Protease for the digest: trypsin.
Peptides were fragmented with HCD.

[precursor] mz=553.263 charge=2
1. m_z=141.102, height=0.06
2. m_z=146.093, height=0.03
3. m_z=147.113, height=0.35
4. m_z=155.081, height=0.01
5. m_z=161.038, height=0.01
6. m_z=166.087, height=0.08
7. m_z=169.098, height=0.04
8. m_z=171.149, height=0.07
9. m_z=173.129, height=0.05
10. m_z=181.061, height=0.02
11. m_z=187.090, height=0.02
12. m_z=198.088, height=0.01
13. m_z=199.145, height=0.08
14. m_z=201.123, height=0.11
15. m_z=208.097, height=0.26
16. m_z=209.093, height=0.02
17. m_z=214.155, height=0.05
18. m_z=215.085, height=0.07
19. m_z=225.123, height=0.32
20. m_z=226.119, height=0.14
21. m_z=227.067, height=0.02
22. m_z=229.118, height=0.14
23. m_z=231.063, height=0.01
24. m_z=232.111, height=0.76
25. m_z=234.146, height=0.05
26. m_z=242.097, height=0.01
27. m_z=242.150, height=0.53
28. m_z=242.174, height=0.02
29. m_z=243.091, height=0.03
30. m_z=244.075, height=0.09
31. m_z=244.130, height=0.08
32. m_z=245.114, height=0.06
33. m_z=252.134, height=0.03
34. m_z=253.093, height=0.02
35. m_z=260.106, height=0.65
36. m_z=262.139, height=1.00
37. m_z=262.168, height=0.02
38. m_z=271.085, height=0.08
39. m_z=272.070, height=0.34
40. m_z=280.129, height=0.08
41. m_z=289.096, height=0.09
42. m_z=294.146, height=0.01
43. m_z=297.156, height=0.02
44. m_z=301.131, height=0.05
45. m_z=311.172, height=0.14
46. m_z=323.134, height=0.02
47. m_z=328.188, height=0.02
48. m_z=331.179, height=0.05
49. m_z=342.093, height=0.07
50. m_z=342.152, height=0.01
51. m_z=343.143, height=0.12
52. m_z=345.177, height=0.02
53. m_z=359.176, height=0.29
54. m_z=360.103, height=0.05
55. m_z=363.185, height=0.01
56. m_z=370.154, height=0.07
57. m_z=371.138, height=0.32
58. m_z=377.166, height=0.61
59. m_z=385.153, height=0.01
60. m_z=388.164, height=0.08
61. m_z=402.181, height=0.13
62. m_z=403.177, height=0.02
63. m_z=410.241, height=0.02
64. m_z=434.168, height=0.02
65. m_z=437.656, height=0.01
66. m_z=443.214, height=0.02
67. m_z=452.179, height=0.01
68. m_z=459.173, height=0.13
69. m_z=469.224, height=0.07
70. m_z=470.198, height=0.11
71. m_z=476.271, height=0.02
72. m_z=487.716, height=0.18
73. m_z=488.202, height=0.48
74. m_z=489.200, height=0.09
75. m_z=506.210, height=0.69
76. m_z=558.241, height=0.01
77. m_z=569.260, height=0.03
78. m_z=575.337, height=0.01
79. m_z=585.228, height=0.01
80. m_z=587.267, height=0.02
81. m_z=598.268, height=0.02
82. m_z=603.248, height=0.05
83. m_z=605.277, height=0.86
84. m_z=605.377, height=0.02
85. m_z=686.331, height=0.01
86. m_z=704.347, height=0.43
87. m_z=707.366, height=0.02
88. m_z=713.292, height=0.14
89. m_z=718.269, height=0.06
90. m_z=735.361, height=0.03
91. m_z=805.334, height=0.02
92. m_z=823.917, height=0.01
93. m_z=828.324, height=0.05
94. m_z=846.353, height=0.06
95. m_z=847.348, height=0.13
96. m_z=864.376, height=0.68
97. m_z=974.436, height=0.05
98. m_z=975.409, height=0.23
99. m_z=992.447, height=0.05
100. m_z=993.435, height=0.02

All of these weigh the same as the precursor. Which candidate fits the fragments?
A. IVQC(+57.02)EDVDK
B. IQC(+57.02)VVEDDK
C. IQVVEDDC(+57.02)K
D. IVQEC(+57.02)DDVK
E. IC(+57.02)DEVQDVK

B

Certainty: 0.99
Interpreted peaks:
y2: 262.139
y5: 605.277
internal-C(+57.02)V-CO: 232.111
y4: 506.210
y7: 864.376
internal-C(+57.02)V: 260.106
y3: 377.166
b2: 242.150
y4-H2O: 488.202
y6: 704.347
y1: 147.113
b2-NH3: 225.123
internal-C(+57.02)VV: 359.176
y8-NH3: 975.409
y8-H2O 2+: 487.716
internal-VE: 229.118
b3: 402.181
internal-VEDD: 459.173
y7-NH3: 847.348
internal-VE-CO: 201.123
internal-QC(+57.02): 289.096
internal-VV: 199.145
internal-QC(+57.02)V: 388.164
y2-H2O: 244.130
internal-EDD-H2O: 342.093
internal-VV-CO: 171.149
y2-NH3: 245.114
a2: 214.155
internal-EDD: 360.103
y5-H2O: 587.267
internal-VVED: 443.214
internal-VVE: 328.188
b3-NH3: 385.153
internal-DD: 231.063
y6-H2O: 686.331